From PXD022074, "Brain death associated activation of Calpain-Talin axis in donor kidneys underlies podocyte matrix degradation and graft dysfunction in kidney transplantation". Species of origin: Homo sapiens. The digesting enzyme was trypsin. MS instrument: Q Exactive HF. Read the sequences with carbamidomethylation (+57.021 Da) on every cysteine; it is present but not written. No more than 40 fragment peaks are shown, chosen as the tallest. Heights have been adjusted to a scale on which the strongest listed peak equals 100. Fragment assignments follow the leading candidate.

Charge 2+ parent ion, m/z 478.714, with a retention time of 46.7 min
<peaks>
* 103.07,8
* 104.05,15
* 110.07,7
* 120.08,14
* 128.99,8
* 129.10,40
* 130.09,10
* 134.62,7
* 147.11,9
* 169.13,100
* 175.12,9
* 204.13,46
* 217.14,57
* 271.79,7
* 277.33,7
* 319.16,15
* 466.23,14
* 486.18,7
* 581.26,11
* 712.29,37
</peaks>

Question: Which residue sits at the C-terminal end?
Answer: Lysine, symbol K.

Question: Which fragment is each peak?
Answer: y1 +K at 147.11, y2 +G at 204.13, y3 +D at 319.16, y4 +F at 466.23, y5 +D at 581.26, y6 +M at 712.29, y1-H2O at 129.10, y1-NH3 at 130.09, a2 at 217.14, imm(M) at 104.05, imm(F) at 120.08

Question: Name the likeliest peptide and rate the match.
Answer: LMMDFDGK, probability 99%